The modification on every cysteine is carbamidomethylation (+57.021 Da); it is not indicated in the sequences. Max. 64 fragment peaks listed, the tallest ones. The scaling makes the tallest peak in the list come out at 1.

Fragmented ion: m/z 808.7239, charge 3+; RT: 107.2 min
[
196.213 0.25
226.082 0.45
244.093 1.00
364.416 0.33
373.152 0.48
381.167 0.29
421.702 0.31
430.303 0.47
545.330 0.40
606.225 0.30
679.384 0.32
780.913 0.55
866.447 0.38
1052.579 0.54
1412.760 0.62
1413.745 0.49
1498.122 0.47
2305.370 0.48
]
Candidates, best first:
#1 ENFSDTGNFGFGVQEHIDLGIK, weak, 60%
Observed mass: 2423.150 Da
What each peak is: b2-H2O (226.08), b2 (244.09), b3-H2O (373.15), y4 (430.30), y5 (545.33), y9 (1052.58), y13 (1412.76)

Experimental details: The digest was prepared with trypsin. Tandem mass spectra were obtained by HCD.